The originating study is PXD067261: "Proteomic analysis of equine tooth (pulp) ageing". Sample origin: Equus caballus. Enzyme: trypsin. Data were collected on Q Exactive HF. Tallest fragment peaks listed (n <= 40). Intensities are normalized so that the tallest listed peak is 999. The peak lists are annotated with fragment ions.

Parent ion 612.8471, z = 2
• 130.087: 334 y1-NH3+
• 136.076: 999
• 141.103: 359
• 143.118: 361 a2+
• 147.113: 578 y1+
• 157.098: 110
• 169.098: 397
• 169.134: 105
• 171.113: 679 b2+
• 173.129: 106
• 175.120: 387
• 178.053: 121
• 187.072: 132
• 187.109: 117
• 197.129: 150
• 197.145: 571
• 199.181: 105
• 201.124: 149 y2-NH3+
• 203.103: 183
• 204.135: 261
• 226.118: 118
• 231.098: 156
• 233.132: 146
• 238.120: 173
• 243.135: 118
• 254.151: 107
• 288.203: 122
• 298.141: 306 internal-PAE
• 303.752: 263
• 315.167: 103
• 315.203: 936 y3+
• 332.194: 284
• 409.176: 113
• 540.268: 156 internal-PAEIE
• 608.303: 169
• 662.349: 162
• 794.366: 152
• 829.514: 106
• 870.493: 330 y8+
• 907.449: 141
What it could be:
  LGSPAEIEIPAK [90%]
PTMs: none
Calculated mass: 1223.6762 Da
Precursor error: +2.9 ppm
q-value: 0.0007
Neutral mass: 1223.680 Da
Order not fixed by the main ion series: L1-G2, S3-P4, A5-I9, P10-A11